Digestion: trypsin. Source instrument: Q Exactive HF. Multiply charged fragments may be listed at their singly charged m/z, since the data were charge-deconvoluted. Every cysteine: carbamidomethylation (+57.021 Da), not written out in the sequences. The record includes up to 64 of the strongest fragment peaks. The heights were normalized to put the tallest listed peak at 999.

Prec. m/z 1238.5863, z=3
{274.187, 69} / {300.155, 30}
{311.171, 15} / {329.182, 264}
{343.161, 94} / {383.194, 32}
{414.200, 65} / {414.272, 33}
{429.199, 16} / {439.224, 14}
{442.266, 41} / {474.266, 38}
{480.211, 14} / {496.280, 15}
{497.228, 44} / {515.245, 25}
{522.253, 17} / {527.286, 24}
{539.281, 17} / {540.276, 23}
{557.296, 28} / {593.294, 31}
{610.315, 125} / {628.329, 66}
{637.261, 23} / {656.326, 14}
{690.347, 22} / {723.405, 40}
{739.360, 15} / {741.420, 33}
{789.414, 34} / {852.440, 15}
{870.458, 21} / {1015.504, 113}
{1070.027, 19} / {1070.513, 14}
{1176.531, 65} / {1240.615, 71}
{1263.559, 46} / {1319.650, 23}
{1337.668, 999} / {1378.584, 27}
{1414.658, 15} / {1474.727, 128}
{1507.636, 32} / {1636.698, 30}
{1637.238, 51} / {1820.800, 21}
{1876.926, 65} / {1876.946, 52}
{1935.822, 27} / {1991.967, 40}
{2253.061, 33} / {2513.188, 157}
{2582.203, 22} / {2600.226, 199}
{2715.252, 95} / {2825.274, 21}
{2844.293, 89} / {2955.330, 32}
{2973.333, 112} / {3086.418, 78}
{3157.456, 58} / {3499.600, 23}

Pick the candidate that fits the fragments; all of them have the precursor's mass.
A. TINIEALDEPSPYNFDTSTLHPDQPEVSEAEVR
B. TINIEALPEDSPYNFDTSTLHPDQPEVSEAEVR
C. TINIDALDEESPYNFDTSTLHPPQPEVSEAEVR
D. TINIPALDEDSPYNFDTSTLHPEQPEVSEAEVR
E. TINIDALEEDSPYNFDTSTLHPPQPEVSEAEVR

Which one? E, TINIDALEEDSPYNFDTSTLHPPQPEVSEAEVR. Matched fragment ions of the b and y series: 11 for A, 8 for B, 23 for C, 8 for D and 26 for E.

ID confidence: 0.99
Ion assignments: 274.187 is y(2) | 474.266 is y(4) | 690.347 is y(6) | 789.414 is y(7) | 1015.504 is y(9) | 1240.615 is y(11) | 1337.668 is y(12) | 1474.727 is y(13) | 1876.946 is y(17) | 1991.967 is y(18) | 1070.027 is y(19)(2+) | 2253.061 is y(20) | 2513.188 is y(22) | 2600.226 is y(23) | 2715.252 is y(24) | 2844.293 is y(25) | 2973.333 is y(26) | 3086.418 is y(27) | 3157.456 is y(28) | 3499.600 is y(31) | 329.182 is b(3) | 442.266 is b(4) | 557.296 is b(5) | 628.329 is b(6) | 741.420 is b(7) | 870.458 is b(8) | 1319.650 is y(12)-H2O | 2582.203 is y(23)-H2O | 2955.330 is y(26)-H2O | 311.171 is b(3)-H2O | 539.281 is b(5)-H2O | 610.315 is b(6)-H2O | 723.405 is b(7)-H2O | 852.440 is b(8)-H2O | 1820.800 is b(16)-NH3 | 414.272 is a(4) | 300.155 is internal IDA | 343.161 is internal NID | 414.200 is internal NIDA | 429.199 is internal DALE | 637.261 is internal PYNFD